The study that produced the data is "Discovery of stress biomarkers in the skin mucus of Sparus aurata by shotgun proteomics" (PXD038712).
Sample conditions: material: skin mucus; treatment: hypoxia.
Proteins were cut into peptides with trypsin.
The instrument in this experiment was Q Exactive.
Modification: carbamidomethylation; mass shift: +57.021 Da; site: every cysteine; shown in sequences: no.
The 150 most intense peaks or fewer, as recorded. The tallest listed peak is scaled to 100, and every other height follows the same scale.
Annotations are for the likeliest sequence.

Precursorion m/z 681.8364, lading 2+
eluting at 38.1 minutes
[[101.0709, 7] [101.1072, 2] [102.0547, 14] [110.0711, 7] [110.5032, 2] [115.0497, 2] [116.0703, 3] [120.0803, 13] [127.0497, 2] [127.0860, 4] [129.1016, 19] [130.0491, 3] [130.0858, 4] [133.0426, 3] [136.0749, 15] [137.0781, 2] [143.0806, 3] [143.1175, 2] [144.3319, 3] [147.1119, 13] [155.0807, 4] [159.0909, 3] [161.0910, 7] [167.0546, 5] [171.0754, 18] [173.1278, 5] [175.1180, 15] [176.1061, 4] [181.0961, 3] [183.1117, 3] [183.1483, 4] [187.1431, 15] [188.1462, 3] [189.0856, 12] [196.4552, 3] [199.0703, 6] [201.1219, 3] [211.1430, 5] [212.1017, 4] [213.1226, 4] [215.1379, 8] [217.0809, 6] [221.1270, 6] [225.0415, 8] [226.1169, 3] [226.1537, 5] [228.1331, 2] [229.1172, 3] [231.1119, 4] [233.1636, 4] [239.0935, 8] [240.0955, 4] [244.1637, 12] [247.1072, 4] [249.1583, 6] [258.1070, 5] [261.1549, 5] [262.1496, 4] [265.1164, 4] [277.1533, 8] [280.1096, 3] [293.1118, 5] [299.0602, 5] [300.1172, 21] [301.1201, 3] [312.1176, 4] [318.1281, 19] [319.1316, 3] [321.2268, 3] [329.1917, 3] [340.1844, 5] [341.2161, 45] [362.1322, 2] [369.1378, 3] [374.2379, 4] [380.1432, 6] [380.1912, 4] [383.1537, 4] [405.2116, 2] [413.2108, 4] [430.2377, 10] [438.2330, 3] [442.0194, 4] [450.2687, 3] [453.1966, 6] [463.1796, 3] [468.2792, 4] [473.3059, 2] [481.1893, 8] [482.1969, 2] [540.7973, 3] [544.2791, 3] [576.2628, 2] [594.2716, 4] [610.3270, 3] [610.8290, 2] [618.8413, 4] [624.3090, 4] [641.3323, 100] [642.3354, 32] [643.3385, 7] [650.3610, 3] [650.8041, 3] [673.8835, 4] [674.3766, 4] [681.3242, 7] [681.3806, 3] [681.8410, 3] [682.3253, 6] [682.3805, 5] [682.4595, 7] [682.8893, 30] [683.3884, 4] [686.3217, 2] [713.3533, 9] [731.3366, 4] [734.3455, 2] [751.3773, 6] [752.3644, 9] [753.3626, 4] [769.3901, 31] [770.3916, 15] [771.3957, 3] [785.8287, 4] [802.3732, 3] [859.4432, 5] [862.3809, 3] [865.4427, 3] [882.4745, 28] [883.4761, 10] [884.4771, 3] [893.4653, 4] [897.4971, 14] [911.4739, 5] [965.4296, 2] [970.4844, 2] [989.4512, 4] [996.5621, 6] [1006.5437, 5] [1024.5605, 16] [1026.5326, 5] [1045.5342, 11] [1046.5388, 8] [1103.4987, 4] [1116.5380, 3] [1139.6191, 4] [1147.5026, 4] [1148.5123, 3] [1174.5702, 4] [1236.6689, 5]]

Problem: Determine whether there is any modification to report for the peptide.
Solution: No, none to report.

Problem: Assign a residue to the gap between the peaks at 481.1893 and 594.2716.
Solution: The gap is 113.0823, which matches leucine or isoleucine (L/I), residue mass 113.0841.

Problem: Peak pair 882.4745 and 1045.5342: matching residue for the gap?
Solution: A residue mass of 163.0633, that of tyrosine (Y), matches the observed gap of 163.0597.

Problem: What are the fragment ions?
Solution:
175.12	y1+ +R
262.15	y2+ +S
430.24	y4+ +PA
544.28	y5+ +N
641.33	y6+ +P
769.39	y7+ +Q
882.47	y8+ +L
1045.53	y9+ +Y
1174.57	y10+ +E
189.09	b2+ +TS
318.13	b3+ +E
481.19	b4+ +Y
594.27	b5+ +L
413.21	y4-NH3+
624.31	y6-NH3+
751.38	y7-H2O+
752.36	y7-NH3+
865.44	y8-NH3+
171.08	b2-H2O+
300.12	b3-H2O+
463.18	b4-H2O+
576.26	b5-H2O+
161.09	a2+
453.20	a4+
199.07	internal-SE-H2O
212.10	internal-PN
217.08	internal-SE
226.12	internal-QP
249.16	internal-YL-CO
265.12	internal-EY-CO
277.15	internal-YL
293.11	internal-EY
362.13	internal-SEY-H2O
380.14	internal-SEY
380.19	internal-PNPA
405.21	internal-YLQ
101.07	Q immonium
102.05	E immonium
136.07	Y immonium
137.08	Y immonium iso1
301.12	b3-H2O+ iso1
319.13	b3+ iso1
482.20	b4+ iso1
642.34	y6+ iso1
643.34	y6+ iso2
753.36	y7-NH3+ iso1
770.39	y7+ iso1
771.40	y7+ iso2
883.48	y8+ iso1
884.48	y8+ iso2
1046.54	y9+ iso1

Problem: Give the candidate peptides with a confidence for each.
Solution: TSEYLQPNPASR
Assignment confidence: 99%

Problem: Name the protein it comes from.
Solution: Endophilin-A2 (SH3GL1, A0A671USM1), residues 51 to 62.

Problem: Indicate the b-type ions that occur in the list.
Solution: b2, b3, b4 and b5.